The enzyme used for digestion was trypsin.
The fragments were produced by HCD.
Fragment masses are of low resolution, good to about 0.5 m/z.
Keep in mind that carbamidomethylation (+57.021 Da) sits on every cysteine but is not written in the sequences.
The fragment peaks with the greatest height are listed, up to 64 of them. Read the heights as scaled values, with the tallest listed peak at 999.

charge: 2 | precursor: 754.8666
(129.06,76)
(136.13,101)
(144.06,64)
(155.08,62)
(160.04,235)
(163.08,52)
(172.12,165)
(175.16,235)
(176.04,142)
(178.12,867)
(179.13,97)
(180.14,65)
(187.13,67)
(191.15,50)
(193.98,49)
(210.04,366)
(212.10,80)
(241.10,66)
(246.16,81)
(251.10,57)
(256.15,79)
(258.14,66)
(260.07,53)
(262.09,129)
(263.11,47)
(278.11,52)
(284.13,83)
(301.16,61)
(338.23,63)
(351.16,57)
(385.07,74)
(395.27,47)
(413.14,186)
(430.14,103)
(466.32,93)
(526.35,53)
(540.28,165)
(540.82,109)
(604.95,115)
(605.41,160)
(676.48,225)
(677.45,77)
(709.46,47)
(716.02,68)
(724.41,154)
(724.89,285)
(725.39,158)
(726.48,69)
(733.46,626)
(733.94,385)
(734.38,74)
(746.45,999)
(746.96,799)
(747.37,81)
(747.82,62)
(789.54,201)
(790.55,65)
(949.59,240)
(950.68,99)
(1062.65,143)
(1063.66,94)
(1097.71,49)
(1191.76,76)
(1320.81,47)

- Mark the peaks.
    949.59 y7-NH3
  175.16 y1
  676.48 y5-NH3
  789.54 y6-NH3
  413.14 b3-NH3
  172.12 b1
  540.28 y8 2+
  1062.65 y8-NH3
  604.95 y9 2+
  430.14 b3
  136.13 immonium Y
  950.68 y7-NH3 13C
  1063.66 y8-NH3 13C
  466.32 y3
  284.13 b2-NH3
  677.45 y5-NH3 13C
  1191.76 y9-NH3
  790.55 y6-NH3 13C
  144.06 a1
  338.23 y2
  301.16 b2
  526.35 b4-NH3
  1320.81 y10-NH3

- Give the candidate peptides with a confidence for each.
  [Carbamyl]-QEELCLARQYR [85%]